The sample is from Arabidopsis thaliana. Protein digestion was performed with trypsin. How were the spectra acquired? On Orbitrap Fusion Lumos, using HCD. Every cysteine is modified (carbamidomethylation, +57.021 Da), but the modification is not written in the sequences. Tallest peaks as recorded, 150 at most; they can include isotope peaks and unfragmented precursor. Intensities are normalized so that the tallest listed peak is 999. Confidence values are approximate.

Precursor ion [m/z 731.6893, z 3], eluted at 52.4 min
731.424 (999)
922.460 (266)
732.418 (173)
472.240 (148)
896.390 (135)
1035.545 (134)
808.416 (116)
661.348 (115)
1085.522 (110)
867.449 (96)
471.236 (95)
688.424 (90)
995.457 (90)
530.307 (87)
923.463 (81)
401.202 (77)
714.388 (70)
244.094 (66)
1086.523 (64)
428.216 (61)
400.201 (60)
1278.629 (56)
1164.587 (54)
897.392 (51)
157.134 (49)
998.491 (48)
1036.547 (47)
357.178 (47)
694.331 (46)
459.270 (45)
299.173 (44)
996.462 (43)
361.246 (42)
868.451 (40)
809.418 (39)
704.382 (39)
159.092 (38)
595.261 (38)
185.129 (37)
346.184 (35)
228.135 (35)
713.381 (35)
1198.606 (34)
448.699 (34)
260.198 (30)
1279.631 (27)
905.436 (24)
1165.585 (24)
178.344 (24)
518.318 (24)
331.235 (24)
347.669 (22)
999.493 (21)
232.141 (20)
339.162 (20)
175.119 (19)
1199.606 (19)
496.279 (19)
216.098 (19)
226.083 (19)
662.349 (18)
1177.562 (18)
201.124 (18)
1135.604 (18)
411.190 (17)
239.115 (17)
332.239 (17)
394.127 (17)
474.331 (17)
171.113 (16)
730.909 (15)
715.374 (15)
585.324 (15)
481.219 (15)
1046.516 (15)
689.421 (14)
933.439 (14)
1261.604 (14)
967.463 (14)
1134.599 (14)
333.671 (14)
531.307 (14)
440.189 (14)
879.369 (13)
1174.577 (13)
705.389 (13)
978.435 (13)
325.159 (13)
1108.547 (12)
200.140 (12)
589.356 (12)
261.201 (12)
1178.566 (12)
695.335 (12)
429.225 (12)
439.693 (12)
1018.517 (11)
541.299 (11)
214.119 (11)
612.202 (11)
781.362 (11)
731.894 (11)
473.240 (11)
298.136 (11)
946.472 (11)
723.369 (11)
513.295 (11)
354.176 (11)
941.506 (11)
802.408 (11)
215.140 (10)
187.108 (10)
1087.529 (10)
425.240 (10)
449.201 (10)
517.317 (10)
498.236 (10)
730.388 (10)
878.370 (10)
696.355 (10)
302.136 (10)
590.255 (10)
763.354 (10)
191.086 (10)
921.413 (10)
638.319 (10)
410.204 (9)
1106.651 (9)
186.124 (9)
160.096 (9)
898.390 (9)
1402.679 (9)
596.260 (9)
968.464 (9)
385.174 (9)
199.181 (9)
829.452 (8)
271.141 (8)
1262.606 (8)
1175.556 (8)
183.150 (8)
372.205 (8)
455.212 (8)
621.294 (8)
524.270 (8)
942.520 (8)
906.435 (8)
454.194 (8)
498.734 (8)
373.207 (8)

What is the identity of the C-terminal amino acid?
Lysine (K)

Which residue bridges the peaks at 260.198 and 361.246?
The residue mass of threonine (T) is 101.048, which matches the gap of 101.048.

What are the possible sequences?
THNQNVSDVLSMYDDITIK
Confidence: very high, 99%

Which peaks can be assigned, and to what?
239.12 [b2], 260.20 [y2], 261.20 [y2 isotope], 298.14 [b5 2+], 302.14 [int. VSD], 347.67 [b6 2+], 361.25 [y3], 394.13 [int. YDD], 401.20 [int. VSDV], 439.69 [b8-H2O 2+], 440.19 [b8-NH3 2+], 448.70 [b8 2+], 449.20 [b8 2+ isotope], 474.33 [y4], 481.22 [b4], 498.24 [b9 2+], 498.73 [b9 2+ isotope], 589.36 [y5], 595.26 [b5], 596.26 [b5 isotope], 694.33 [b6], 695.34 [b6 isotope], 704.38 [y6], 705.39 [y6 isotope], 763.35 [b7-H2O], 781.36 [b7], 867.45 [y7], 868.45 [y7 isotope], 879.37 [b8-NH3], 896.39 [b8], 897.39 [b8 isotope], 898.39 [b8 2nd isotope], 967.46 [a9], 968.46 [a9 isotope], 978.44 [b9-NH3], 995.46 [b9], 996.46 [b9 isotope], 998.49 [y8], 999.49 [y8 isotope], 1046.52 [y18 2+], 1085.52 [y9], 1086.52 [y9 isotope], 1087.53 [y9 2nd isotope], 1108.55 [b10], 1177.56 [b11-H2O], 1178.57 [b11-H2O isotope], 1198.61 [y10], 1199.61 [y10 isotope]
Probably co-isolated: ALNELNFMALNGR (2+), giving 175.12 [y1], 185.13 [b2], 232.14 [y2], 299.17 [b3], 346.18 [y3], 428.22 [b4], 459.27 [y4], 530.31 [y5], 541.30 [b5], 661.35 [y6], 802.41 [b7], 808.42 [y7], 922.46 [y8], 1035.55 [y9], 1164.59 [y10], 1278.63 [y11]